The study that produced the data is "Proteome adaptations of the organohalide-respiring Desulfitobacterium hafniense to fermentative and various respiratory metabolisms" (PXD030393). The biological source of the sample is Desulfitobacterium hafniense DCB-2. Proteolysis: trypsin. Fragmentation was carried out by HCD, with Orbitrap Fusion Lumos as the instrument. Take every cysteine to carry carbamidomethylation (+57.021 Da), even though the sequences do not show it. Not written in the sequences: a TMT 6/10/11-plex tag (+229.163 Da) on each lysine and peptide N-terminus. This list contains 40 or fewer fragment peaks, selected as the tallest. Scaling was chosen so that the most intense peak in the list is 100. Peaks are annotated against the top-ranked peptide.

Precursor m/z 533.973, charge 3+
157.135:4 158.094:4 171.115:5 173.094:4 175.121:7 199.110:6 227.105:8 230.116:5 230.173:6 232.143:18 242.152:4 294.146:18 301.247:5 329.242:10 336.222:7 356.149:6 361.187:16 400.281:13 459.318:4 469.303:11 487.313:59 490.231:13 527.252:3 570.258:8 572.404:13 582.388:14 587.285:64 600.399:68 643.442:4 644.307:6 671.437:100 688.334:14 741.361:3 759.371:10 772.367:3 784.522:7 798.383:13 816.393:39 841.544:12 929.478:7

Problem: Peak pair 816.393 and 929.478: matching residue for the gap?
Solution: The two peaks differ by 113.085; this matches leucine or isoleucine (L/I), residue mass 113.084.

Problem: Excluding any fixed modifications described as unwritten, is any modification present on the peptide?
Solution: Nope.

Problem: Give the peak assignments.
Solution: y1 (175.12) | y2 (232.14) | y3 (361.19) | y4 (490.23) | y5 (587.29) | y5++ (294.15) | y6 (688.33) | y7 (759.37) | y8 (816.39) | y9 (929.48) | b1 (329.24) | b2 (400.28) | b3 (487.31) | b4 (600.40) | b5 (671.44) | b6 (784.52) | b7 (841.54) | y1-NH3 (158.09) | y5-NH3 (570.26) | y7-H2O (741.36) | y8-H2O (798.38) | b3-H2O (469.30) | b4-H2O (582.39) | a1 (301.25) | a3 (459.32) | a4 (572.40) | a5 (643.44) | int. LG (171.12) | int. AT (173.09) | int. TP (199.11) | int. PE (227.11) | int. GAT (230.12) | int. ALG (242.15) | int. PEE (356.15) | intact tag (230.17)

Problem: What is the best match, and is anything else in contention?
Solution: {"VASIALGATPEEGR": 0.99}

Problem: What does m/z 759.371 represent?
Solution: The identity of the m/z 759.371 peak is y7: the last 7 residues (ATPEEGR), charge 1+.